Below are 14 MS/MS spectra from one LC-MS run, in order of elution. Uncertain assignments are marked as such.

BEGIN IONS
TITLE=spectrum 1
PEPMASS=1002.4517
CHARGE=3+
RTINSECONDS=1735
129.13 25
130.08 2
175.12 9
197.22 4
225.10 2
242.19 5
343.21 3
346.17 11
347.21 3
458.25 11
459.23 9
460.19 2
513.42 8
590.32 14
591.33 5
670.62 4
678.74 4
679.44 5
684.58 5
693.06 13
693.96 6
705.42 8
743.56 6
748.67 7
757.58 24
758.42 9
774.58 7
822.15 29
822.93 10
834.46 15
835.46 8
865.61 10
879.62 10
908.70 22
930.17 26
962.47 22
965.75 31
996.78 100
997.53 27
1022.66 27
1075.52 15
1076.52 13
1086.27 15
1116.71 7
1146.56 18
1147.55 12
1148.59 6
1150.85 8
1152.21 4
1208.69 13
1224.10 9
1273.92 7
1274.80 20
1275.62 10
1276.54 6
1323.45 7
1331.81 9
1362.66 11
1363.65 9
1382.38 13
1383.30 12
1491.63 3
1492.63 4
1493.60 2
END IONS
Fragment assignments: y_1 +R (175.12) | y_3 +GN (346.17) | y_4 +L (459.23) | y_5 +M (590.32) | y_6 +D (705.42) | y_7 +E (834.46) | y_8 +Q (962.47) | y_9 +L (1075.52) | y_10 +A (1146.56) | y_11 +E (1275.62) | y_12 +S (1362.66) | y_13 +E (1491.63) | y_15(2+) +HE (879.62) | y_19(2+) (1116.71) | y_21(2+) +SK (1224.10) | y_22(2+) +T (1274.80) | b_2 +KL (242.19) | b_3 +T (343.21) | b_4 +D (458.25) | b_7 +TSK (774.58) | b_17(2+) (965.75) | b_18(2+) +L (1022.66) | b_21(2+) +QED (1208.69) | b_22(2+) +M (1273.92) | b_2-NH3 (225.10) | precursor-H2O(3+) (996.78) | y_4 13C (460.19) | y_5 13C (591.33) | y_7 13C (835.46) | y_9 13C (1076.52) | y_10 13C (1147.55) | y_11 13C (1276.54) | y_12 13C (1363.65)
Proposed sequence: KLTDTSKDDEN[Deamidated]HEESEALQEDMLGNR (likely, 80%)
Neutral mass: 3004.333 Da

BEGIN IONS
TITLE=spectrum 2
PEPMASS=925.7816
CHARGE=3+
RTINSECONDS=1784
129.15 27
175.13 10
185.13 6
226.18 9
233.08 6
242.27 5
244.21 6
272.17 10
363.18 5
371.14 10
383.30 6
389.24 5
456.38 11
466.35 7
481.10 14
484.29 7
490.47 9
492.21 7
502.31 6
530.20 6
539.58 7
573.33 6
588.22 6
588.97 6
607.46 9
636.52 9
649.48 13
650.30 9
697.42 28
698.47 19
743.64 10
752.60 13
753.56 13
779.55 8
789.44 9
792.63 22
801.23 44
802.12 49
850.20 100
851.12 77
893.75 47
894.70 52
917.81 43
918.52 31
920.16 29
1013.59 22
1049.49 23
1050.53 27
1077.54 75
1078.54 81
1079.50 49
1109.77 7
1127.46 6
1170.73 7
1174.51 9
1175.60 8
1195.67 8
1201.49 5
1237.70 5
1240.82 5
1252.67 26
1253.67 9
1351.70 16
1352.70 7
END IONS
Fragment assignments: y_1 +R (175.13) | y_2 +P (272.17) | y_4 +PS (456.38) | y_7 +PGS (697.42) | y_17(2+) (850.20) | y_23(2+) (1127.46) | b_10 (1077.54) | b_10(2+) (539.58) | y_23-H3PO4(2+) (1078.54) | a_10 (1049.49) | b_12(2+) or b_5 (636.52) | y_16-H3PO4(2+) or y_15(2+) (752.60) | b_16(2+) or y_16-H2O(2+) (792.63) | y_16(2+) or y_17-H3PO4(2+) (801.23) | b_11 or y_11-H2O (1174.51) | precursor-H2O(3+) (920.16)
Proposed sequence: AYMRNPSSAVPPPAGSVKTS[Phospho]PGSPSPR (possible, 45%); alternatively AYMRNPSSAVPPPAGS[Phospho]VKTSPGSPSPR (unlikely, 25%)
Too few site-determining ions to place the modification firmly.
Neutral mass: 2774.323 Da

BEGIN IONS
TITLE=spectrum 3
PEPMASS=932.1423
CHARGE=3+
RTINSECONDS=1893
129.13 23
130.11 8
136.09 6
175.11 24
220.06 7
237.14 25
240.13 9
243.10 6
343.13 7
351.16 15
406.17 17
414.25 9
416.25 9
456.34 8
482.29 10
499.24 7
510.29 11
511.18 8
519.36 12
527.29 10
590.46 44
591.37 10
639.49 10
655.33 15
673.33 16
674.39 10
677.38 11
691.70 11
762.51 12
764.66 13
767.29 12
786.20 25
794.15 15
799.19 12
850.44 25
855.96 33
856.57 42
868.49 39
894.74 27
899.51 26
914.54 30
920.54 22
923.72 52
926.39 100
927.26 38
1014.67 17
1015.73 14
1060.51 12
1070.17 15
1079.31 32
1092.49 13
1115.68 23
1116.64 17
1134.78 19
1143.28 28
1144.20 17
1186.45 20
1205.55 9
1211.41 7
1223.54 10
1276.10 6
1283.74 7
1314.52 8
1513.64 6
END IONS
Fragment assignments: y_1 +R (175.11) | y_3 +LQ (416.25) | y_5 +EK (673.33) | y_9 (1115.68) | y_10 +A (1186.45) | y_11 +Q (1314.52) | y_17(2+) (1014.67) | y_18(2+) +E (1079.31) | y_19(2+) +Q (1143.28) | y_19(3+) (762.51) | y_20(2+) +H (1211.41) | y_22(2+) +GS (1283.74) | y_22(3+) (856.57) | y_23(3+) +D (894.74) | b_5 (510.29) | b_7 +QE (767.29) | b_11 (1223.54) | y_4-NH3 (527.29) | y_5-H2O (655.33) | y_18-H2O(2+) (1070.17) | b_10-H2O (1092.49) | b_11-H2O (1205.55) | y_12(3+) or a_5 (482.29) | precursor-H2O(3+) (926.39) | y_9 13C (1116.64)
Proposed sequence: LDGSHQELETLKQ[Deamidated]QAGQEQEKLQR (possible, 40%); alternatively LDGSHQELETLKQQAGQEQEKLQR as its M+1 isotope (unlikely, 25%); alternatively LDGSHQELETLKQQ[Deamidated]AGQEQEKLQR (unlikely, 10%); alternatively LDGSHQELETLKQQAGQEQ[Deamidated]EKLQR (unlikely, 10%)
Neutral mass: 2793.405 Da

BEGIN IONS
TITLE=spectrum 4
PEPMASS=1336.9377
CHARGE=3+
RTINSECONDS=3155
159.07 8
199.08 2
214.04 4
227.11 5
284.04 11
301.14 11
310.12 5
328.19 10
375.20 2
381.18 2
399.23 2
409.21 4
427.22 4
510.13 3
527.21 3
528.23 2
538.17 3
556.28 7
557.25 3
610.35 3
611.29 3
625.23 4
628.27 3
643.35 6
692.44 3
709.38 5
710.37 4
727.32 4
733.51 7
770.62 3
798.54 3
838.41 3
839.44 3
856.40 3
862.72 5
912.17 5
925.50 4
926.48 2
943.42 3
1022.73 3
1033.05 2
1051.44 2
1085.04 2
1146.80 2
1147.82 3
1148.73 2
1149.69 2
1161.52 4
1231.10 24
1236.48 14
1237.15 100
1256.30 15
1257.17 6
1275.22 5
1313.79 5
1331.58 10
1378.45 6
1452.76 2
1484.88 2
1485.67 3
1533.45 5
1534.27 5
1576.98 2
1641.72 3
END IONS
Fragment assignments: y_3 +SLR (375.20) | y_12(2+) (733.51) | y_17(2+) (1033.05) | y_21(2+) (1256.30) | y_22(2+) +D (1313.79) | y_23(2+) +E (1378.45) | y_26(2+) +GGV (1484.88) | y_27(2+) +P (1533.45) | b_2 +WN (301.14) | b_4 +PE (527.21) | b_5 +T (628.27) | b_6 +V (727.32) | b_7 +E (856.40) | b_8 +S (943.42) | b_2-NH3 (284.04) | b_3-NH3 (381.18) | b_4-NH3 (510.13) | b_5-H2O (610.35) | b_5-NH3 (611.29) | b_6-H2O (709.38) | b_7-H2O (838.41) | b_8-H2O (925.50) | b_12-NH3 (1236.48)
Proposed sequence: WNPETVESPGGVEDSQQCLEVEEGPEREQHQESLR as its M+1 isotope (likely, 65%); alternatively WNPETVESPGGVEDSQQCLEVEEGPEREQHQ[Deamidated]ESLR (unlikely, 15%)
The 1 Da shift has two readings: isotope or deamidation.
Neutral mass: 4007.791 Da (M+1 peak)

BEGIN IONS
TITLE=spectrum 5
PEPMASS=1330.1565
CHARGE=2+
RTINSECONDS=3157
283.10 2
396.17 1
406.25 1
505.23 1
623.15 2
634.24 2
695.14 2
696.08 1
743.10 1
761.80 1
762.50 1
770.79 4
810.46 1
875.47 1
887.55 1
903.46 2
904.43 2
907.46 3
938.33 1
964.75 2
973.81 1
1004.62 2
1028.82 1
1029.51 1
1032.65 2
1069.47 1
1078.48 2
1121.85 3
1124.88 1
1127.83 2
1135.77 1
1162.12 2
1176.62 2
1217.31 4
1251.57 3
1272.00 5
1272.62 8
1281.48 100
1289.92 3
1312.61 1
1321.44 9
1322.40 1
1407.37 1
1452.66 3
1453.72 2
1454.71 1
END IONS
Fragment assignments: y_11 (1176.62) | y_12 +L (1289.92) | b_8 (907.46) | b_15(2+) (770.79) | b_3-H3PO4 (283.10) | b_4-H3PO4 (396.17) | b_13-H3PO4 or y_12-NH3 (1272.62) | precursor-H3PO4(2+) (1281.48) | precursor-H2O(2+) (1321.44)
Proposed sequence: RGS[Phospho]LELGNPSAAHLGDELKEVSTAK (probable, 90%); alternatively RGSLELGNPS[Phospho]AAHLGDELKEVSTAK (unlikely, 5%)
Too few site-determining ions to place the modification firmly.
Formula: C109H184N33O42P
Cleavages seen: 4 of 24
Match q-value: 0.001
Neutral mass: 2658.298 Da

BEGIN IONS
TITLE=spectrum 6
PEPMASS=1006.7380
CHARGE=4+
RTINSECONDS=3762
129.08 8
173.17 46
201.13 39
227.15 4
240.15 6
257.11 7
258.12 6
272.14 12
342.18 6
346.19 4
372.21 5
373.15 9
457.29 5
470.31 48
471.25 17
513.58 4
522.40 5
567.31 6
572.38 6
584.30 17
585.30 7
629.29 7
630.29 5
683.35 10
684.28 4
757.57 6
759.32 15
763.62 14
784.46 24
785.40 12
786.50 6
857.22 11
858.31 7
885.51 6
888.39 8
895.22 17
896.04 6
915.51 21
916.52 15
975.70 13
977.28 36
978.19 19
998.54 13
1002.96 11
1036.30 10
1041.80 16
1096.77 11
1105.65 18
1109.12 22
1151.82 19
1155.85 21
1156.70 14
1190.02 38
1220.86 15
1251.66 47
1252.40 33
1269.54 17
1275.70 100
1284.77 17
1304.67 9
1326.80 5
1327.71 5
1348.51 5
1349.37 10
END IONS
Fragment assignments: y_3 +PEK (373.15) | y_4 +P (470.31) | y_5 +N (584.30) | y_6(2+) +V (342.18) | y_7 +T (784.46) | y_8 +M (915.51) | y_9(2+) +Q (522.40) | y_17(2+) (977.28) | y_18(2+) +Q[Deamidated] (1041.80) | y_19(2+) +Q (1105.65) | y_21(2+) +ET (1220.86) | y_22(2+) +Q (1284.77) | y_23(2+) +E (1349.37) | y_29(3+) (1151.82) | y_30(3+) +D (1190.02) | y_32(3+) +GQ (1251.66) | b_2 +SL (201.13) | b_3 +A (272.14) | b_5 +GQ (457.29) | b_6 +D (572.38) | b_12 (1327.71) | b_23(2+) (1304.67) | y_1-H2O (129.08) | y_5-NH3 (567.31) | y_19-H2O(2+) (1096.77) | a_2 (173.17) | y_6 or b_7-NH3 (683.35) | y_11-H2O or y_33-H2O(3+) (1269.54) | y_33(3+) or y_22-H2O(2+) (1275.70) | y_4 13C (471.25) | y_5 13C (585.30) | y_7 13C (785.40) | y_8 13C (916.52)
Proposed sequence: SLAGQDQEEQKLEQETQQ[Deamidated]PLRAVEDEQMTVNPPEK (possible, 50%); alternatively SLAGQDQEEQKLEQETQ[Deamidated]QPLRAVEDEQMTVNPPEK (unlikely, 15%); alternatively SLAGQDQEEQKLEQETQQPLRAVEDEQMTVNPPEK as its M+1 isotope (unlikely, 10%); alternatively SLAGQDQEEQKLEQETQQPLRAVEDEQ[Deamidated]MTVNPPEK (unlikely, 10%)
Neutral mass: 4022.923 Da

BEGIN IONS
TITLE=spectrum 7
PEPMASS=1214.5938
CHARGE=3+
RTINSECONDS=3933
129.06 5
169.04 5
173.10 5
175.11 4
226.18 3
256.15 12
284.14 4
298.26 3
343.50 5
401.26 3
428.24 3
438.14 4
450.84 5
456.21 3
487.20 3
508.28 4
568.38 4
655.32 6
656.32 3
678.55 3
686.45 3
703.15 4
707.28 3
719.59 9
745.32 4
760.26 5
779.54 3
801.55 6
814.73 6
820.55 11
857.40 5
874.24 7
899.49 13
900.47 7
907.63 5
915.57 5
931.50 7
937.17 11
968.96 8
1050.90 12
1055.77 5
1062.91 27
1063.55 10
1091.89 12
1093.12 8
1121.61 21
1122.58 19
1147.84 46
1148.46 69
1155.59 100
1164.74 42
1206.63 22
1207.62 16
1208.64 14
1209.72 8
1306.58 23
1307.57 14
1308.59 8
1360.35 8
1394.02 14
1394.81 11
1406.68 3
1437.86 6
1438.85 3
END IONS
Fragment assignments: y_1 +R (175.11) | y_6 (745.32) | y_8 +GP (899.49) | y_13 (1437.86) | y_26(2+) (1394.02) | y_30(3+) (1062.91) | y_31(3+) +S (1091.89) | y_33(3+) +PA (1147.84) | b_3 +SLP (298.26) | b_5 +AS (456.21) | b_5-H2O (438.14) | a_2 (173.10) | y_13(2+) or y_20-H2O(3+) (719.59) | y_8 13C (900.47) | y_13 13C (1438.85)
Proposed sequence: SLPASPSQSPLSSNNSNGSVEYPVKVDGPWAQQGR as its M+1 isotope (possible, 45%)
Neutral mass: 3640.760 Da (M+1 peak)

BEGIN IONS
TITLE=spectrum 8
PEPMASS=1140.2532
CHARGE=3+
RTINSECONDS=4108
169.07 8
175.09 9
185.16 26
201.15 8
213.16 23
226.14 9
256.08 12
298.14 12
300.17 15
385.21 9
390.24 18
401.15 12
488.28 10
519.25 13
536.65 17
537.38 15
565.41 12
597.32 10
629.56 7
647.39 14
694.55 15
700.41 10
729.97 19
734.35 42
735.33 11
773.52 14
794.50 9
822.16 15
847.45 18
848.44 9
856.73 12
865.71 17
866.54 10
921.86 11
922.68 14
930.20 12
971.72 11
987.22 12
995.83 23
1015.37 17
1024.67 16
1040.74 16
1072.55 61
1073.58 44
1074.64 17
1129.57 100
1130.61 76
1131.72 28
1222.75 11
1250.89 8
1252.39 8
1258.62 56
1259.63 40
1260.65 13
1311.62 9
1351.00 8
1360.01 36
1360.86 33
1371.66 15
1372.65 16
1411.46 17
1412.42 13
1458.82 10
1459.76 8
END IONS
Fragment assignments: y_1 +R (175.09) | y_3 +SQ (390.24) | y_4 +E (519.25) | y_5 +Q (647.39) | y_6 +S (734.35) | y_7 +L (847.45) | y_8(2+) +Q (488.28) | y_9 +P (1072.55) | y_10 +G (1129.57) | y_10(2+) (565.41) | y_11 +E (1258.62) | y_12 +L (1371.66) | y_13 +S (1458.82) | y_13(2+) (729.97) | y_19(2+) (987.22) | y_25(2+) (1311.62) | y_26(2+) +P (1360.01) | y_27(2+) +C (1411.46) | b_2 +VL (213.16) | b_3 +S (300.17) | b_6 +PAE (597.32) | b_7 +C (700.41) | b_16(2+) (794.50) | b_19(2+) +VAT (930.20) | b_20-H2O(2+) (971.72) | a_2 (185.16) | y_6 13C (735.33) | y_7 13C (848.44) | y_9 13C (1073.58) | y_10 13C (1130.61) | y_11 13C (1259.63) | y_12 13C (1372.65) | y_13 13C (1459.76)
Proposed sequence: VLSPAECPQLRPPGAAVATTSLEGPQLSQESQR as its M+1 isotope (probable, 85%)
Formula: C145H241N43O50S
Cleavages seen: 20 of 32
Neutral mass: 3417.738 Da (M+1 peak)

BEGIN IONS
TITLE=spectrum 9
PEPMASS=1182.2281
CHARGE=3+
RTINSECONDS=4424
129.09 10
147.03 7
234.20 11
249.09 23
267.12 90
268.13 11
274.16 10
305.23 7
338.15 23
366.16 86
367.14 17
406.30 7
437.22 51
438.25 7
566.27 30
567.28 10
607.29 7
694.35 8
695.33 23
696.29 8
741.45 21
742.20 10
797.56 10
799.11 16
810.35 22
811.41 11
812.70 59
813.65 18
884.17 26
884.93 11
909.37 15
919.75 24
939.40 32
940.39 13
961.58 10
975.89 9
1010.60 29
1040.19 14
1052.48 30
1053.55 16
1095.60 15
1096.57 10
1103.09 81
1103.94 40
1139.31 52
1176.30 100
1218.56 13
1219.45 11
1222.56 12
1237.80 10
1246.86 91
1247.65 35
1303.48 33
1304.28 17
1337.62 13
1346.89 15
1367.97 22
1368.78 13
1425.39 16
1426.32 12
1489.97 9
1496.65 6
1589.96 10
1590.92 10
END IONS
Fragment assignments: y_1 +K (147.03) | y_2 +S (234.20) | y_3 +A (305.23) | y_7 (607.29) | y_8 +S (694.35) | y_10 +SQ (909.37) | y_15(2+) (741.45) | y_16(2+) +D (799.11) | y_18(2+) +GL (884.17) | y_19(2+) +A (919.75) | y_20(2+) +L (975.89) | y_21(2+) +Q (1040.19) | y_24(2+) +LDQ (1218.56) | y_24(3+) (812.70) | y_25(2+) +G (1246.86) | y_26(2+) +L (1303.48) | y_27(2+) +E (1367.97) | y_28(2+) +D (1425.39) | y_29(2+) +E (1489.97) | y_31(2+) +AE (1589.96) | y_1-H2O (129.09) | y_25-H2O(2+) (1237.80) | b_21(2+) or y_33(3+) (1139.31) | precursor-H2O(3+) (1176.30)
Proposed sequence: [Carbamyl]-SHVAEEDELGLDQQLAGLDLTSRDSQSGGSTASK (possible, 45%)
Neutral mass: 3543.662 Da

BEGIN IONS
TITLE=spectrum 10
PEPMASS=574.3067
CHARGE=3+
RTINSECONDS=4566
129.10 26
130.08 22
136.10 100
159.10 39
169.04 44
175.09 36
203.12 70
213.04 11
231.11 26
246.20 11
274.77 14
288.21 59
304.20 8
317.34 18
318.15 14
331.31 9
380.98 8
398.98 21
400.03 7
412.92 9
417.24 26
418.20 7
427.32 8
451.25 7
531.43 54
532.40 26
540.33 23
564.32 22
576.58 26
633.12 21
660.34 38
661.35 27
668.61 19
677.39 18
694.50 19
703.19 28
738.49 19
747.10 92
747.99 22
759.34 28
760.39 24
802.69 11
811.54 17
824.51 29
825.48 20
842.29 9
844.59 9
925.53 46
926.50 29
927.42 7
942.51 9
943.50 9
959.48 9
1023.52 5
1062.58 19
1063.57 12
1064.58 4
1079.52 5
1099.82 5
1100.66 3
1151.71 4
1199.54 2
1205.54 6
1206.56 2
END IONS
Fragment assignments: none made
Proposed sequence: no peptide assigned
Neutral mass: 1719.898 Da

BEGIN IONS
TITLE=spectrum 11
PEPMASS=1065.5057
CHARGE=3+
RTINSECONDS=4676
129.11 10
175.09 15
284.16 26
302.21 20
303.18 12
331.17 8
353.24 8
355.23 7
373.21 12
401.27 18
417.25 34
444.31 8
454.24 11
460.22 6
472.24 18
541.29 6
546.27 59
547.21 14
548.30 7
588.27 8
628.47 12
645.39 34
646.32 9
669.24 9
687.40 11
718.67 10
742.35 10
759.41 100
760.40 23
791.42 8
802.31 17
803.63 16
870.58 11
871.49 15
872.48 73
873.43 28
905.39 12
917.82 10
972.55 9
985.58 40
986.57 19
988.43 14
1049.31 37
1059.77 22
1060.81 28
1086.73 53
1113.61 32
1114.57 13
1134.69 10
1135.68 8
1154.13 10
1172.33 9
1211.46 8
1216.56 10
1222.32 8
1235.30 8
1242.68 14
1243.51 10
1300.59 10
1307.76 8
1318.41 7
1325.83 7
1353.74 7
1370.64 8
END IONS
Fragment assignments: y_1 +R (175.09) | y_2 +Q (303.18) | y_3 +N (417.25) | y_4 +E (546.27) | y_5 +V (645.39) | y_6 +N (759.41) | y_7 +L (872.48) | y_8 +L (985.58) | y_9 +Q (1113.61) | y_10 +E (1242.68) | y_11 +Q (1370.64) | y_15(2+) (917.82) | y_23(2+) (1318.41) | b_3 +TSL (302.21) | b_4 +V (401.27) | b_5 +A (472.24) | b_7 +SQ (687.40) | b_9 +DC (905.39) | b_12 +TPL (1216.56) | y_6-NH3 (742.35) | y_11-NH3 (1353.74) | b_3-H2O (284.16) | b_5-H2O (454.24) | b_6-H2O (541.29) | b_10-H2O (988.43) | a_5 (444.31) | b_8 or b_16-H2O(2+) (802.31) | y_4 13C (547.21) | y_5 13C (646.32) | y_6 13C (760.40) | y_7 13C (873.43) | y_8 13C (986.57) | y_9 13C (1114.57) | y_10 13C (1243.51)
Proposed sequence: TSLVASQDCTPLGSNM[Oxidation]SDQEQLLNVENQR as its M+1 isotope (likely, 80%); alternatively TSLVASQDCTPLGSN[Deamidated]M[Oxidation]SDQEQLLNVENQR (unlikely, 10%)
The 1 Da shift has two readings: isotope or deamidation.
Neutral mass: 3193.495 Da (M+1 peak)

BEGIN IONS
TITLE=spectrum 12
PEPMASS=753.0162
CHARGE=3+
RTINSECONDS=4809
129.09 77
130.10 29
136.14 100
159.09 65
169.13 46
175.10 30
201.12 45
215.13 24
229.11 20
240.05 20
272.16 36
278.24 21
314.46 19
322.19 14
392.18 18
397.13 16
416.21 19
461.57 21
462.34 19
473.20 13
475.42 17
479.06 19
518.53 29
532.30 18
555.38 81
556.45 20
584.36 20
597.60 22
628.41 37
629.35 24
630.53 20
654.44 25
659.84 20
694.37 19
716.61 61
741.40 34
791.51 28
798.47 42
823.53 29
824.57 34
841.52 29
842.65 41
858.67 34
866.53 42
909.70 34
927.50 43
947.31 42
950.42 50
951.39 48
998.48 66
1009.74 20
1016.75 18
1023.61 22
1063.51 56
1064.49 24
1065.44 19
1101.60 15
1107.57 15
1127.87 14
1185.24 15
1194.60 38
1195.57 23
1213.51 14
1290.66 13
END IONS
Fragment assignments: y_1 +R (175.10) | y_2 +P (272.16) | y_3(2+) +E (201.12) | y_5 +PG (555.38) | y_5(2+) (278.24) | y_6 +W (741.40) | y_7 +G (798.47) | y_8 +E (927.50) | y_9 +A (998.48) | y_11 +PV (1194.60) | y_12(2+) +L (654.44) | b_7 (950.42) | b_8 +L (1063.51) | b_8(2+) (532.30) | y_12-NH3 (1290.66) | immonium W (159.09) | y_5 13C (556.45) | b_8 13C (1064.49) | y_11 13C (1195.57)
Proposed sequence: M[Oxidation]HFVHC[Dioxidation]FLPVAEGWPGEPR (likely, 65%); alternatively MHFVH[Oxidation]C[Dioxidation]FLPVAEGWPGEPR (unlikely, 15%)
Too few site-determining ions to place the modification firmly.
Neutral mass: 2256.027 Da

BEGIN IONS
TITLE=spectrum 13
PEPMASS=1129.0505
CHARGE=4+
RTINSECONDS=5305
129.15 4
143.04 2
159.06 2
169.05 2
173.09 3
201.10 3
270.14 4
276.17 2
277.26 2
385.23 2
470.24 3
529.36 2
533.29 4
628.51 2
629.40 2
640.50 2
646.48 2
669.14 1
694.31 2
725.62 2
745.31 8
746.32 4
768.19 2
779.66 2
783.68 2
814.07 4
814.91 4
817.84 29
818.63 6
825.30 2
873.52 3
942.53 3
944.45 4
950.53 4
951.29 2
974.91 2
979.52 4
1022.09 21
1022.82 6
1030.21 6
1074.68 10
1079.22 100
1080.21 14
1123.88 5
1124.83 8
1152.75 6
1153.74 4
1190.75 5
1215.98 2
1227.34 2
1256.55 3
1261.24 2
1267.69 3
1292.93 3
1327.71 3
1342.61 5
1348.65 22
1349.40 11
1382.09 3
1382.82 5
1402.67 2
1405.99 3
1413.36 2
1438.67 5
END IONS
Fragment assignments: y_2 +TR (276.17) | y_4 +QE (533.29) | y_6 +PD (745.31) | y_7 +K (873.52) | y_8 +A (944.45) | y_17(2+) (1079.22) | b_2 +AE (201.10) | b_5 +PAT (470.24) | y_13-H2O(2+) (817.84) | a_2 (173.09) | a_3 (270.14) | immonium W (159.06) | y_6 13C (746.32)
Proposed sequence: AEPATPAEAAQSDRHSLLEHSREFLDFFWDIAKPDQETR as its M+2 isotope (probable, 90%)
Formula: C199H296N56O65
Cleavages seen: 8 of 38
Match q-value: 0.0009
Neutral mass: 4512.173 Da (M+2 peak)

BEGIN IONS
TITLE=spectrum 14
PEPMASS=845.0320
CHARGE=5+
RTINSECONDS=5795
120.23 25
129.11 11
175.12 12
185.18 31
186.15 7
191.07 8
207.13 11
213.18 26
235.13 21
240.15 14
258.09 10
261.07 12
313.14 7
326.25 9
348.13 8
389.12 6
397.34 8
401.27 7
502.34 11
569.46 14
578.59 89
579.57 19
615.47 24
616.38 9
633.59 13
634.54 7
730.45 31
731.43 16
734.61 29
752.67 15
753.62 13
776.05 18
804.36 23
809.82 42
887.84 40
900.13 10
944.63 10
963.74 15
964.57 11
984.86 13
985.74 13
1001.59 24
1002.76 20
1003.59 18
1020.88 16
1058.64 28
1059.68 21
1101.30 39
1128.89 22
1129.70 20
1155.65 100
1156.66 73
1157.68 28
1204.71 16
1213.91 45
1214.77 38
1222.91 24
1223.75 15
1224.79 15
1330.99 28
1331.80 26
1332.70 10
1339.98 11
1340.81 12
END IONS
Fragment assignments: y_1 +R (175.12) | y_3 +LI (401.27) | y_4 +T (502.34) | y_5 +L (615.47) | y_6 +D (730.45) | y_8 +TL (944.63) | y_9 +G (1001.59) | y_10 +G (1058.64) | y_11 +P (1155.65) | y_11(2+) (578.59) | b_2 +VL (213.18) | b_3 +L (326.25) | b_4 +A (397.34) | a_2 (185.18) | immonium F (120.23) | y_5 13C (616.38) | y_6 13C (731.43) | y_10 13C (1059.68) | y_11 13C (1156.66)
Proposed sequence: VLLALFCHEPCRPLHQLATDSTFS[Dehydrated]M[Oxidation]EQPGGTLDLTLIR (unlikely, 10%); alternatively VLLALFCHEPCRPLHQLATDS[Dehydrated]TFSM[Oxidation]EQPGGTLDLTLIR (unlikely, 10%); alternatively VLLALFCHEPCRPLHQLATDSTFSM[Oxidation]E[Dehydrated]QPGGTLDLTLIR (unlikely, 5%); alternatively VLLALFCHEPCRPLHQLATDST[Dehydrated]FSM[Oxidation]EQPGGTLDLTLIR (unlikely, 5%)
Too few site-determining ions to place the modification firmly.
Neutral mass: 4220.124 Da

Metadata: organism=Mus musculus. Sample details: strain: TX1072 female embryonic stem cell line or derived clone; material: embryonic stem cell nuclear extract; extract: anti-FLAG immunoprecipitation, on-bead digest. Digested with trypsin. The measurements used Orbitrap Fusion as the mass spectrometer and HCD for fragmentation. Fragment masses are of low resolution, good to about 0.5 m/z.